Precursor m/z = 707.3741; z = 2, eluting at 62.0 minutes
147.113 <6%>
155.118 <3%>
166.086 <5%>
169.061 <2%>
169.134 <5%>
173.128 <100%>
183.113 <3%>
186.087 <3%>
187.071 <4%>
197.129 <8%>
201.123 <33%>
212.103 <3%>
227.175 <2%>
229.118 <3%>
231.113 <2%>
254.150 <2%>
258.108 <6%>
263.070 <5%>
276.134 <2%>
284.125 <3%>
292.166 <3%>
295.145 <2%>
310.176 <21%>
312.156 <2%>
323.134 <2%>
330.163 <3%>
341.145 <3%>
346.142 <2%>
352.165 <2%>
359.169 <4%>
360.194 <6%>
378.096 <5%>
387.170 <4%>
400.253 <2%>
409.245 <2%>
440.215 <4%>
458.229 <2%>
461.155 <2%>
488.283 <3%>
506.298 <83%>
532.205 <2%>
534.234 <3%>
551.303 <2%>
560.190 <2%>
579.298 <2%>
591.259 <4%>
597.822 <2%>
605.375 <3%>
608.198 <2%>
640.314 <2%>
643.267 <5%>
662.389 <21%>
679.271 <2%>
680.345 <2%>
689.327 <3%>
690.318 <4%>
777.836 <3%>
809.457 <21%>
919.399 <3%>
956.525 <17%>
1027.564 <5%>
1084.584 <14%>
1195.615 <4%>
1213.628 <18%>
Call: TVQ(+0.98)GAFFGVPVYK (0.99)
Theoretical neutral mass: 1412.7340 Da
Precursor mass error: -0.3 ppm
Intensity explained: 79%
Cleavages seen: 10 of 12
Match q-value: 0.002
Protein match: Pregnancy zone protein (Pzp, Q61838)
Protein positions: 625-637
Protein's organism: Mus musculus
Stretches of unproven order: T1-V2, G8-V9
Fragment annotation: y1 147.11, y2 310.18, y3 409.25, y4 506.30, y6 662.39, y7 809.46, y8 956.53, y9 1027.56, y10 1084.58, y11 1213.63, b2 201.12, b3 330.16, b5 458.23, y2-18 292.17, b2-18 183.11, b3-18 312.16, b5-18 440.22, a2 173.13, internal-VP-28 169.13, internal-Q(+0.98)G 187.07, internal-VP 197.13, internal-VQ(+0.98) 229.12, internal-GVP 254.15, internal-Q(+0.98)GA 258.11, internal-GAF 276.13, internal-FF 295.15, internal-FFG 352.17, internal-PVY 360.19

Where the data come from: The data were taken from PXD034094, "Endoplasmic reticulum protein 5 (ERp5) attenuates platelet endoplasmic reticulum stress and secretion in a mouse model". Organism: Mus musculus. Conditions of this sample: genotype: wild type; material: platelet releasate; treatment: thrombin 0.5 U/ml; time: 5 min; sex: male. Digestion enzyme: trypsin. The instrument was Q Exactive HF, and the fragmentation method was HCD.